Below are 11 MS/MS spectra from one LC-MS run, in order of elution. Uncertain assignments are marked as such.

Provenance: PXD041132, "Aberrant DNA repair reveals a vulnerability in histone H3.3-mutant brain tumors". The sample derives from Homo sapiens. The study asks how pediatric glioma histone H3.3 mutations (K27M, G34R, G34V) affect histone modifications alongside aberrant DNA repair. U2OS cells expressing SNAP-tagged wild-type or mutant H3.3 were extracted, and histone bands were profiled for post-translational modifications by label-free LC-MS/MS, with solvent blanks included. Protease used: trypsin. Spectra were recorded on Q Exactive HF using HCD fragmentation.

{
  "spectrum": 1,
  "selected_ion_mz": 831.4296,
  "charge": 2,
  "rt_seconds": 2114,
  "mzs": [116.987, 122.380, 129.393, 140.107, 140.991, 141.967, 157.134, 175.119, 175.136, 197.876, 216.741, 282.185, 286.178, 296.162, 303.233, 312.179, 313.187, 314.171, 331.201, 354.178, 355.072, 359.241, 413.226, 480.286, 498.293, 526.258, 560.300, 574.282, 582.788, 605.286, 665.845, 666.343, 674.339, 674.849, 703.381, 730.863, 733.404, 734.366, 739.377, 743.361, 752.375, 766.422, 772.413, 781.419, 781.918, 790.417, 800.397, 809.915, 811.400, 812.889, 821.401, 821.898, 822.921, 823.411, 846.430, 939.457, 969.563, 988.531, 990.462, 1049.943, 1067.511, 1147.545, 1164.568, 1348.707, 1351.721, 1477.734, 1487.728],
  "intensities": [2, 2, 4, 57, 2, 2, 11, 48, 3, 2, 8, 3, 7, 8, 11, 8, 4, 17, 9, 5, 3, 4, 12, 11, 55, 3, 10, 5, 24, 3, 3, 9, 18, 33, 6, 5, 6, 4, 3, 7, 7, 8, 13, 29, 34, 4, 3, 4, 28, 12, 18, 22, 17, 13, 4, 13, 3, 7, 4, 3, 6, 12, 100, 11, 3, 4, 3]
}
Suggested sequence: K(prop)EK(prop)PQQHNFTHR 50%; alternatively (prop)-KEK(prop)PQQHNFTHR 40%
Same sequence; the site is what is uncertain.
Peak labels (best match): 157.134 a1; 175.119 y1; 286.178 a2; 296.162 b2-H2O; 312.179 y2; 314.171 b2; 354.178 internal PQQ; 413.226 y3; 480.286 b3-H2O; 498.293 b3; 560.300 y4; 574.282 y9-NH3++; 582.788 y9++; 665.845 y10-H2O++; 666.343 y10-NH3++; 674.339 y5; 674.849 y10++; 730.863 y11-NH3++; 739.377 y11++; 811.400 y6; 822.921 precursor-NH3++; 939.457 y7; 988.531 b7; 1067.511 y8; 1147.545 y9-NH3; 1164.568 y9; 1477.734 y11; 1487.728 b11

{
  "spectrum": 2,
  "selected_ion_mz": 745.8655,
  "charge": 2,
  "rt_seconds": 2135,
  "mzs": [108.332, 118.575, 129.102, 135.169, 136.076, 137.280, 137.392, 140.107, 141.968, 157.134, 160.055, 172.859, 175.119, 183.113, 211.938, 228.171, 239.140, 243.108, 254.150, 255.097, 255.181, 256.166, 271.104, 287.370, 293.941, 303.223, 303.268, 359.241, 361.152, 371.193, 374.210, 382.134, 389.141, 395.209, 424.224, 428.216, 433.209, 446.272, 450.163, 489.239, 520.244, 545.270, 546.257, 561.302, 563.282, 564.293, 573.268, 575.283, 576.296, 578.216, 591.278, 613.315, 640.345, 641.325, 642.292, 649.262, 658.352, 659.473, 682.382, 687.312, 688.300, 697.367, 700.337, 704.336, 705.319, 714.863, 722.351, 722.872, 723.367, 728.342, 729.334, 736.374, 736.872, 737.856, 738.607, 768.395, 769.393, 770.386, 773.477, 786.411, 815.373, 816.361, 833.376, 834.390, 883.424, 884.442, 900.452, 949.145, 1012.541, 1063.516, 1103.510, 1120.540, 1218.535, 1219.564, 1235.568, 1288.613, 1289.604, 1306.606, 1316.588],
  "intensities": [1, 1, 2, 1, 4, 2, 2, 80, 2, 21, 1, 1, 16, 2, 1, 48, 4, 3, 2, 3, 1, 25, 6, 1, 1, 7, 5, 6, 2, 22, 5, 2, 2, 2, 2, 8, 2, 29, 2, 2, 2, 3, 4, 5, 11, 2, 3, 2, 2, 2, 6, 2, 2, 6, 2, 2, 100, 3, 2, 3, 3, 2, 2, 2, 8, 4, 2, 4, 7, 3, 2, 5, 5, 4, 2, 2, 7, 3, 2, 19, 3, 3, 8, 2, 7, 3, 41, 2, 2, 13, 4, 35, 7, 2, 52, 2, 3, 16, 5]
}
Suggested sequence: K(prop)ADGYNQPDSK(prop)R 60%; alternatively (prop)-KADGYNQPDSK(prop)R 30%
Same sequence; the site is what is uncertain.
Peak labels (best match): 136.076 imm Y; 157.134 a1; 175.119 y1; 228.171 a2; 239.140 b2-NH3; 243.108 internal NQ; 256.166 b2; 359.241 y2; 371.193 b3; 428.216 b4; 446.272 y3; 450.163 internal DGYN; 561.302 y4; 563.282 a5; 573.268 b5-H2O; 591.278 b5; 640.345 y5-H2O; 641.325 y5-NH3; 658.352 y5; 687.312 b6-H2O; 688.300 b6-NH3; 705.319 b6; 768.395 y6-H2O; 786.411 y6; 815.373 b7-H2O; 816.361 b7-NH3; 833.376 b7; 883.424 y7-NH3; 900.452 y7; 1063.516 y8; 1103.510 y9-NH3; 1120.540 y9; 1218.535 y10-NH3; 1235.568 y10; 1306.606 y11

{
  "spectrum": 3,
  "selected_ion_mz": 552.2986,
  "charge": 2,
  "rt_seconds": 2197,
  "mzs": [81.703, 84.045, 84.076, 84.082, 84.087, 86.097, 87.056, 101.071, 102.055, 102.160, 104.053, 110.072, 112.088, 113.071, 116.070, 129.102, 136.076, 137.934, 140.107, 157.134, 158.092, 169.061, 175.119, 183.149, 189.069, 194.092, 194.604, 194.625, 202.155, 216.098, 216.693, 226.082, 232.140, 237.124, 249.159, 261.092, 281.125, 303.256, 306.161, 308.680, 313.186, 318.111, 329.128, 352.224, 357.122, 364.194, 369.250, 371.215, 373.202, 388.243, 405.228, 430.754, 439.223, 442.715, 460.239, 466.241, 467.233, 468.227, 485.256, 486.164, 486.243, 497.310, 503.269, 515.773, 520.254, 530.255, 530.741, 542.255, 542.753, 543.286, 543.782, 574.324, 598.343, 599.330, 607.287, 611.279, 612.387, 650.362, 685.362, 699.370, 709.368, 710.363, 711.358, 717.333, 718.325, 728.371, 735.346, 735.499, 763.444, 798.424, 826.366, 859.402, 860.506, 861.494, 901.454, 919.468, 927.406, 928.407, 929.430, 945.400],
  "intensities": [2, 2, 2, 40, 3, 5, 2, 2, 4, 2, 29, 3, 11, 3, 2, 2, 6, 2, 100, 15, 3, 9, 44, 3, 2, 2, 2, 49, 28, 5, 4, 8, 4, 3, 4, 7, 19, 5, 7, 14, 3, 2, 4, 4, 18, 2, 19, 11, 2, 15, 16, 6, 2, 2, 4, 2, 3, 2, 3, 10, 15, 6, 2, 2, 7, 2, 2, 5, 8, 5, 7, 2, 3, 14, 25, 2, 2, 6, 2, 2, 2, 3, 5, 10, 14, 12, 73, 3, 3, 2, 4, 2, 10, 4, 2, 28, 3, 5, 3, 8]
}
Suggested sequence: K(prop)K(prop)QSDVMR 85%; alternatively something unlisted 15%
Peak labels: 84.045 imm Q-NH3; 101.071 imm Q; 104.053 imm M; 112.088 imm R-NH3; 157.134 a1; 158.092 y1-NH3; 175.119 y1; 306.161 y2; 352.224 b2-NH3; 369.250 b2; 405.228 y3; 460.239 y7++; 497.310 b3; 520.254 y4; 543.782 precursor-NH3++; 607.287 y5; 699.370 b5; 717.333 y6-H2O; 718.325 y6-NH3; 735.346 y6; 901.454 y7-H2O; 919.468 y7

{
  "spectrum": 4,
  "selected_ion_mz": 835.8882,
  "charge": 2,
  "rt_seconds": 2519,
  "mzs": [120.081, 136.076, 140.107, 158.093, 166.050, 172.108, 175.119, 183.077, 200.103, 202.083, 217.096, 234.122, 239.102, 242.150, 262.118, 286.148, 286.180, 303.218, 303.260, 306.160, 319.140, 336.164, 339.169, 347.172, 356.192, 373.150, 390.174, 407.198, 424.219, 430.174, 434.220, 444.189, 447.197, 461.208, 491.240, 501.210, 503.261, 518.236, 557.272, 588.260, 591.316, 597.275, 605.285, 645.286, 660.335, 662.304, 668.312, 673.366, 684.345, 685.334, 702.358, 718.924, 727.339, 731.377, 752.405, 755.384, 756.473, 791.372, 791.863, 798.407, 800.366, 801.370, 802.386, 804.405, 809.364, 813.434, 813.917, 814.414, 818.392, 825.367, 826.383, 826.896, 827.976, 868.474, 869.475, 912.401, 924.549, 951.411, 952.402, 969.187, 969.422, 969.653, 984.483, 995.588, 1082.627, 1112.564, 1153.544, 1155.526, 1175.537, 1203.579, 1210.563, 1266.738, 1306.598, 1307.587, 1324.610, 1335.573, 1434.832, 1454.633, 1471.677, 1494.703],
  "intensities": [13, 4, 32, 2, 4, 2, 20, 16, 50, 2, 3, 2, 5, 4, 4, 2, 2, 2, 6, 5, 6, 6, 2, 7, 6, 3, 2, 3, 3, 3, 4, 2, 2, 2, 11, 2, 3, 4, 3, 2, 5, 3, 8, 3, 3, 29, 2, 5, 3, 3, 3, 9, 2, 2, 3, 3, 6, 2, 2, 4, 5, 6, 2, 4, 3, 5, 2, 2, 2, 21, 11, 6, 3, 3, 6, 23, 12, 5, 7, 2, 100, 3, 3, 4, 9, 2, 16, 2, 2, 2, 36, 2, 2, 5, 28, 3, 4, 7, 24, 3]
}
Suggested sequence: AQFNGK(prop)GSYGNGGAMR 90%
Peak labels: 120.081 imm F; 136.076 imm Y; 158.093 y1-NH3; 172.108 a2; 175.119 y1; 183.077 b2-NH3; 200.103 b2; 234.122 internal FN-CO; 242.150 internal GK(prop); 262.118 internal FN; 306.160 y2; 319.140 internal FNG; 347.172 b3; 356.192 internal NGK(prop); 390.174 internal QFN; 434.220 y4; 444.189 b4-NH3; 447.197 internal QFNG; 491.240 y5; 501.210 b5-NH3; 503.261 internal FNGK(prop); 518.236 b5; 588.260 y6-NH3; 597.275 y12-NH3++; 605.285 y6; 662.304 y7; 684.345 b6-H2O; 685.334 b6-NH3; 702.358 b6; 727.339 y14-H2O++; 791.372 y15-H2O++; 791.863 y15-NH3++; 800.366 y15++; 825.367 y8; 912.401 y9; 951.411 y10-H2O; 952.402 y10-NH3; 969.422 y10; 1153.544 y11; 1210.563 y12; 1306.598 y13-H2O; 1307.587 y13-NH3; 1324.610 y13; 1471.677 y14

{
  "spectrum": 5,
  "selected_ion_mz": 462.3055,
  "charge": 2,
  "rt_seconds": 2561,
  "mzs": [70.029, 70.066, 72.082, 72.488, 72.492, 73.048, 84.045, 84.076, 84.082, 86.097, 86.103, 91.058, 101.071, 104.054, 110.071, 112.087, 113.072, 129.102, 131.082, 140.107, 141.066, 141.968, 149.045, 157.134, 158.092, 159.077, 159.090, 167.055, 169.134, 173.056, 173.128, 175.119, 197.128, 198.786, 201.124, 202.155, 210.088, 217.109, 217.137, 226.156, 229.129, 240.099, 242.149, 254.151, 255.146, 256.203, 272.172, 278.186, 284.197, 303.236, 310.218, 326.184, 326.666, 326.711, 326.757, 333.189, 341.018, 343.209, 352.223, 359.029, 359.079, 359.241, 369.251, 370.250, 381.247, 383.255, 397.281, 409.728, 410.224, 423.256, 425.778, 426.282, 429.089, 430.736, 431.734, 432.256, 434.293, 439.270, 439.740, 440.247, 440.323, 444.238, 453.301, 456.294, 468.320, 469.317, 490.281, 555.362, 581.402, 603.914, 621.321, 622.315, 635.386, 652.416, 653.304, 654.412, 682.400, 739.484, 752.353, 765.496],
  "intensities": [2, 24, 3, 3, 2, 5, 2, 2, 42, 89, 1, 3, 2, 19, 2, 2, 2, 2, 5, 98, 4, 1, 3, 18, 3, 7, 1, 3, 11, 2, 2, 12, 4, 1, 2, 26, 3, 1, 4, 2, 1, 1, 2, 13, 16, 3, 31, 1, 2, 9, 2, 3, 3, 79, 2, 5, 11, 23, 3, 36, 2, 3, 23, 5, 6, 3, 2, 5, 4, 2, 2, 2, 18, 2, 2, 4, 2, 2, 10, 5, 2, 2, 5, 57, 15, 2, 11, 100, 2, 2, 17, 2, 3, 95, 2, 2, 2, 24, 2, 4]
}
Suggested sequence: K(prop)K(prop)VLAPR 90%
Peak labels: 70.066 imm P; 72.082 imm V; 86.097 imm L/I; 112.087 imm R-NH3; 157.134 a1; 158.092 y1-NH3; 175.119 y1; 255.146 y2-NH3; 256.203 internal K(prop)V-CO; 272.172 y2; 278.186 y5++; 284.197 internal K(prop)V; 326.184 y3-NH3; 343.209 y3; 352.223 b2-NH3; 369.251 b2; 370.250 y6++; 381.247 internal VLAP; 397.281 internal K(prop)VL; 439.270 y4-NH3; 440.323 a3; 453.301 precursor-H2O++; 456.294 y4; 468.320 b3; 555.362 y5; 581.402 b4; 739.484 y6

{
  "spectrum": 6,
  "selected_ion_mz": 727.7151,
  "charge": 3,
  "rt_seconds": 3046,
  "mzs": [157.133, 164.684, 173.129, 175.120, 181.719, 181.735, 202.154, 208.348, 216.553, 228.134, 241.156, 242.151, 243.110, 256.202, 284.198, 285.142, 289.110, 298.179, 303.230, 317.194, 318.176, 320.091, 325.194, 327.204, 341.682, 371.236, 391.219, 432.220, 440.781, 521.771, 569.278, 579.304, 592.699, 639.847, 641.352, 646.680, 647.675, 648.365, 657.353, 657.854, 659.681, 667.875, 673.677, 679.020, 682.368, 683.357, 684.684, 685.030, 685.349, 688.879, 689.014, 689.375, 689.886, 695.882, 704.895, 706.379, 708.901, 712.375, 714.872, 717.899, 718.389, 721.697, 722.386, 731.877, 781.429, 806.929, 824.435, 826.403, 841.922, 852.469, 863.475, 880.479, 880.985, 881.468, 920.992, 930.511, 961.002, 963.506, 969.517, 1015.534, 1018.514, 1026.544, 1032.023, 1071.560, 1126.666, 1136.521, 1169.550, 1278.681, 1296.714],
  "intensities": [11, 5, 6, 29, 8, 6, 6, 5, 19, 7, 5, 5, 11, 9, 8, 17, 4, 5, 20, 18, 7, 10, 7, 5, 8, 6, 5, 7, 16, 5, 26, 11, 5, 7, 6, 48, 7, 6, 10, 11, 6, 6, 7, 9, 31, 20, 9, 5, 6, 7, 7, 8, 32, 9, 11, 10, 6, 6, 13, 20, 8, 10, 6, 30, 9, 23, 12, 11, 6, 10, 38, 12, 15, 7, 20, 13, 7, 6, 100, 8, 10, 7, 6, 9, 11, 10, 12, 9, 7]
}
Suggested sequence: GANPDLK(prop)DRTGFAVIHDAAR as its M+1 isotope 90%
Peak labels: 175.120 y1; 243.110 b3; 284.198 internal AVI; 285.142 y5++; 317.194 y3; 341.682 y6++; 391.219 y7++; 432.220 y4; 569.278 y5; 579.304 y11++; 646.680 y17+++; 657.353 y12++; 657.854 y12++ M+1; 682.368 y6; 714.872 y13++; 721.697 precursor-NH3+++; 781.429 y7; 806.929 y14++; 852.469 y8; 863.475 y15++; 920.992 y16++; 961.002 y17-NH3++; 969.517 y17++; 1026.544 y18++

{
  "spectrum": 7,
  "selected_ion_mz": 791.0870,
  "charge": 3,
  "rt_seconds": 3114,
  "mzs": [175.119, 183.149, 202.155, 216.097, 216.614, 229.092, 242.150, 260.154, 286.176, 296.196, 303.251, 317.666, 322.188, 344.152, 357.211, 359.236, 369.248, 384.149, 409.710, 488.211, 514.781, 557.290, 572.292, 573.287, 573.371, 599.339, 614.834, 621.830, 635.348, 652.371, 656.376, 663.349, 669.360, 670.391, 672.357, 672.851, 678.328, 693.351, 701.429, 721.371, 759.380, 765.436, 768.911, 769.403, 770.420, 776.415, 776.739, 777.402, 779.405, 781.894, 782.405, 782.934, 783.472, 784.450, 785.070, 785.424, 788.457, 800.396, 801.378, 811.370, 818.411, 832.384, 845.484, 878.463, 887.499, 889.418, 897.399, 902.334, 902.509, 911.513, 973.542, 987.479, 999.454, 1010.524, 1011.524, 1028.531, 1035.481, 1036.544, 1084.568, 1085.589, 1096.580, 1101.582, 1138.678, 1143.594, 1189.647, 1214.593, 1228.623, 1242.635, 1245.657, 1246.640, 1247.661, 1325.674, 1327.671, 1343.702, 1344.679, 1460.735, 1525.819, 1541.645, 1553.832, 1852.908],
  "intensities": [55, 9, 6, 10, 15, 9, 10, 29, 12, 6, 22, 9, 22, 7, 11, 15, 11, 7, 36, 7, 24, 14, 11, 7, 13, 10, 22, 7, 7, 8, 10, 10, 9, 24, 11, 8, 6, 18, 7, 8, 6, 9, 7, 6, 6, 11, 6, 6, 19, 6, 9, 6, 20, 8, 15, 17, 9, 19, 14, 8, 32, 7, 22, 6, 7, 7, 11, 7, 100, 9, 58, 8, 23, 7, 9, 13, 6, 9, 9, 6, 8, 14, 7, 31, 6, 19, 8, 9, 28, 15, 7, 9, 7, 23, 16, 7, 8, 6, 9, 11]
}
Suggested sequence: K(prop)TAAELLQSQGSQAGGSQTLK(prop)R 75%; alternatively (prop)-KTAAELLQSQGSQAGGSQTLK(prop)R 15%
Same sequence; the site is what is uncertain.
Peak labels (best match): 175.119 y1; 286.176 b2; 357.211 b3; 359.236 y2; 557.290 b5; 573.371 y4; 652.371 b6-H2O; 672.357 y19+++; 701.429 y5; 765.436 b7-H2O; 783.472 b7; 785.424 precursor-NH3+++; 788.457 y6; 845.484 y7; 902.509 y8; 911.513 b8; 973.542 y9; 1084.568 y10-NH3; 1101.582 y10; 1228.623 y12-NH3; 1245.657 y12; 1460.735 y14

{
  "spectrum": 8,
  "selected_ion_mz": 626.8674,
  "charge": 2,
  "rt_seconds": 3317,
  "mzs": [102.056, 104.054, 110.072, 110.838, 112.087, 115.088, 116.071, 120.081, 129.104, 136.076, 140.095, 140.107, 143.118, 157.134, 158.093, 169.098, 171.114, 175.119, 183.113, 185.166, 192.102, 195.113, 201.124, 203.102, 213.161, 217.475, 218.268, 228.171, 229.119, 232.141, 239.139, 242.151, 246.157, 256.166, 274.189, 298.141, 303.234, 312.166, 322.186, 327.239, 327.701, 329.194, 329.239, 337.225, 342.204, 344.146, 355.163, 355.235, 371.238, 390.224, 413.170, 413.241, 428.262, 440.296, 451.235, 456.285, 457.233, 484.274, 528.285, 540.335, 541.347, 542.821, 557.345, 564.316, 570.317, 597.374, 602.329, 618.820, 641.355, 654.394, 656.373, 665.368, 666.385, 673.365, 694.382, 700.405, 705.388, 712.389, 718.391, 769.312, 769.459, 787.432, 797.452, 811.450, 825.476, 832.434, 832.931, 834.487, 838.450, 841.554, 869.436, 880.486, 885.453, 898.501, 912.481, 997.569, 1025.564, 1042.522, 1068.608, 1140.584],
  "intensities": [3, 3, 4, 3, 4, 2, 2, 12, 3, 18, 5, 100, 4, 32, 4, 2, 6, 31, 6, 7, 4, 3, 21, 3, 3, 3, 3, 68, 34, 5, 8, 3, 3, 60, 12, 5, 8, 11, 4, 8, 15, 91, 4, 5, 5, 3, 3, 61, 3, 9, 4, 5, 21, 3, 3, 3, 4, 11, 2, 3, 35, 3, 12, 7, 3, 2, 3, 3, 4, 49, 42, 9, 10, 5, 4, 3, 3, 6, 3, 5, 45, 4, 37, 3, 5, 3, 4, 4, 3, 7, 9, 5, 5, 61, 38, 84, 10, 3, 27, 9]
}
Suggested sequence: K(prop)AVELDLVPGR 90%
Peak labels: 102.056 imm E; 112.087 imm R-NH3; 143.118 internal AV-CO; 157.134 a1; 158.093 y1-NH3; 171.114 internal AV; 175.119 y1; 185.166 internal LV-CO; 201.124 internal VE-CO; 213.161 internal LV; 228.171 a2; 229.119 internal VE; 232.141 y2; 239.139 b2-NH3; 256.166 b2; 312.166 y3-NH3; 327.239 a3; 329.194 y3; 337.225 b3-H2O; 342.204 internal VEL; 355.235 b3; 413.241 b7++; 428.262 y4; 456.285 a4; 457.233 internal VELD; 484.274 b4; 541.347 y5; 656.373 y6; 694.382 b6-H2O; 712.389 b6; 769.459 y7; 825.476 b7; 880.486 y8-H2O; 898.501 y8; 997.569 y9; 1068.608 y10

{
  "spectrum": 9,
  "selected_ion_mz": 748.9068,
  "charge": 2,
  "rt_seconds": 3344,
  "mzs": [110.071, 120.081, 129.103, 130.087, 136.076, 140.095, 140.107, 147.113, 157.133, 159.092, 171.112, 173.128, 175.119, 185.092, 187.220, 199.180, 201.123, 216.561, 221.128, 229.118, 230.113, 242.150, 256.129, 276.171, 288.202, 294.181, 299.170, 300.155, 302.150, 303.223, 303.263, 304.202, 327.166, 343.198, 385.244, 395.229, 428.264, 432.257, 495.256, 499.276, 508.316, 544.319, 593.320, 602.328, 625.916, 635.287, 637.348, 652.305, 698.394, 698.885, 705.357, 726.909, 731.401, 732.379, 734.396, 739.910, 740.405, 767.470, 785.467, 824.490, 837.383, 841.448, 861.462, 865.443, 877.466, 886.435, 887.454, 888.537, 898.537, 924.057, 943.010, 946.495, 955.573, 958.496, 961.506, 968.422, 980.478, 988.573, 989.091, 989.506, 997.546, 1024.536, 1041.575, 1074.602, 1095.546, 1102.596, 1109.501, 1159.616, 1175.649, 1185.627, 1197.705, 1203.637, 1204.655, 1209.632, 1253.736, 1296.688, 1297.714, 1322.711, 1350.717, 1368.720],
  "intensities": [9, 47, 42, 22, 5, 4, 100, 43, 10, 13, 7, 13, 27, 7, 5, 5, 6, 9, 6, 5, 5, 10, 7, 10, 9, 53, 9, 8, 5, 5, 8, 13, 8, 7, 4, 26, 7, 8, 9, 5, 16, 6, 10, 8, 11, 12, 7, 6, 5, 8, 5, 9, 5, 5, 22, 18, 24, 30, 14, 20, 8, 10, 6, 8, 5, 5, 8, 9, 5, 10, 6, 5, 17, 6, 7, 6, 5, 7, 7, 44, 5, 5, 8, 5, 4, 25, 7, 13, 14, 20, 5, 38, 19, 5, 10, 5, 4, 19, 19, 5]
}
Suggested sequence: SLK(prop)DRGFELTFK 90%
Peak labels: 120.081 imm F; 129.103 y1-H2O; 130.087 y1-NH3; 147.113 y1; 173.128 a2; 201.123 b2; 276.171 y2-H2O; 294.181 y2; 385.244 b3; 395.229 y3; 495.256 b8++; 499.276 y8++; 508.316 y4; 593.320 b10-H2O++; 602.328 b10++; 637.348 y5; 739.910 precursor-H2O++; 740.405 precursor-NH3++; 841.448 y7; 961.506 a8; 989.506 b8; 997.546 y8; 1095.546 y9-NH3; 1102.596 b9; 1175.649 a10; 1185.627 b10-H2O; 1203.637 b10; 1296.688 y10; 1322.711 a11; 1350.717 b11

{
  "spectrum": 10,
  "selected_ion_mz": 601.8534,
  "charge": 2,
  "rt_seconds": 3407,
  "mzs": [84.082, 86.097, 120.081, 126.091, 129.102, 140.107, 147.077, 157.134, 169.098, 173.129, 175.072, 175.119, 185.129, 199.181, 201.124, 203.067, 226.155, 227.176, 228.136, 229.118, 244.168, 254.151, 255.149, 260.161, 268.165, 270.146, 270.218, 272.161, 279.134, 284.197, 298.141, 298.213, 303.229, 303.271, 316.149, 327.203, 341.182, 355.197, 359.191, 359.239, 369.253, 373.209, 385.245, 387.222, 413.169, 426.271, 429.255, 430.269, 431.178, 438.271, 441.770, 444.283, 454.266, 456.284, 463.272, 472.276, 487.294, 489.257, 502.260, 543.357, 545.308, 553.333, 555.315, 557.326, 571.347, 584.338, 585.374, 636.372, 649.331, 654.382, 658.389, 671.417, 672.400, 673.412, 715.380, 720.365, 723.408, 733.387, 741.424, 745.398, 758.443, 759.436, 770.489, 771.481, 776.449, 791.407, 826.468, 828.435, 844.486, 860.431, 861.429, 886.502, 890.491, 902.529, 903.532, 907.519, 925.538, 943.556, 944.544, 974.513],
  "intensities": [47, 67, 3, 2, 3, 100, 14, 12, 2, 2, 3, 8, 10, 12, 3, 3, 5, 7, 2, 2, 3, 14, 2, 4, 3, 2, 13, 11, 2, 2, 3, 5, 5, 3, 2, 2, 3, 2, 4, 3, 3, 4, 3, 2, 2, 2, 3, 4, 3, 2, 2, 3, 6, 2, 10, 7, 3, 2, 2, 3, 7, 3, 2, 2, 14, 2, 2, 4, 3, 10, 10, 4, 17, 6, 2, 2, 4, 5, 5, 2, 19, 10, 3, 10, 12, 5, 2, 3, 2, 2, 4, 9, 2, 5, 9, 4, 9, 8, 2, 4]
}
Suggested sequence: (prop)-KSSLVTSK(prop)LAG 70%; alternatively K(prop)SSLVTSK(prop)LAG 15%
Same sequence; the site is what is uncertain.
Peak labels (best match): 84.082 imm K-NH3; 86.097 imm L/I; 147.077 y2; 157.134 a1; 185.129 b1; 244.168 a2; 254.151 b2-H2O; 260.161 y3; 272.161 b2; 341.182 b3-H2O; 355.197 internal TSK(prop)-H2O; 359.191 b3; 369.253 internal K(prop)LA; 373.209 internal TSK(prop); 385.245 internal SK(prop)L; 387.222 internal SSLV; 426.271 y4-H2O; 444.283 y4; 454.266 b4-H2O; 456.284 internal SK(prop)LA; 463.272 b8-H2O++; 472.276 b4; 553.333 b5-H2O; 571.347 b5; 654.382 b6-H2O; 672.400 b6; 741.424 b7-H2O; 759.436 b7; 925.538 b8-H2O; 943.556 b8

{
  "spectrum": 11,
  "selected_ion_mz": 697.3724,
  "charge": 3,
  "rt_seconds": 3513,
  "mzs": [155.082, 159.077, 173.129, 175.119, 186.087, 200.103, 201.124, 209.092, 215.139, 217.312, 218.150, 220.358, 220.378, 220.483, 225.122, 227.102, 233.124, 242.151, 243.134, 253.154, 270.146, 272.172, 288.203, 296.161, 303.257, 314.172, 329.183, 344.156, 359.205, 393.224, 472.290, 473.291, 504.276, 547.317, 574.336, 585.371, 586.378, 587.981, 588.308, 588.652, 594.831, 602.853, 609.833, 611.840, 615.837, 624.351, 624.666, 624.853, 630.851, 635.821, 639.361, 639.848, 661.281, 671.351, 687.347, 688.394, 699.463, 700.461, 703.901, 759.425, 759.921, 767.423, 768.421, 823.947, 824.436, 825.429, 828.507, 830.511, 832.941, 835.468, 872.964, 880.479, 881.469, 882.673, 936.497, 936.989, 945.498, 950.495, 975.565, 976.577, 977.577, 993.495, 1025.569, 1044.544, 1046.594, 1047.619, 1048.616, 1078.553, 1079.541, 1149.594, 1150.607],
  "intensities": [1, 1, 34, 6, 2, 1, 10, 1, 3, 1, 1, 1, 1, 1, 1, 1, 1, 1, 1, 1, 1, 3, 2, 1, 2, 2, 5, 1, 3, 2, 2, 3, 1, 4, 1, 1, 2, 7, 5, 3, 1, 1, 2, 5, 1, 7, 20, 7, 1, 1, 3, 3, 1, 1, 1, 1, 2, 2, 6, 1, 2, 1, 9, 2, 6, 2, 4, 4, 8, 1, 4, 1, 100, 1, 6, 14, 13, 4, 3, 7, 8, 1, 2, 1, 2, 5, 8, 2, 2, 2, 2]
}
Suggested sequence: SIQPEEK(prop)ERIGQFVFAR 90%
Peak labels: 173.129 a2; 175.119 y1; 186.087 internal GQ; 201.124 b2; 209.092 internal PE-H2O; 227.102 internal PE; 242.151 internal IQ; 296.161 internal EK(prop)-H2O; 314.172 internal EK(prop); 329.183 b3; 393.224 y3; 547.317 y9++; 587.981 y14+++; 611.840 y10++; 639.361 y5; 703.901 y11++; 767.423 y6; 768.421 y12++; 824.436 y7; 832.941 y13++; 872.964 y14-NH3++; 881.469 y14++; 936.497 y15-H2O++; 936.989 y15-NH3++; 945.498 y15++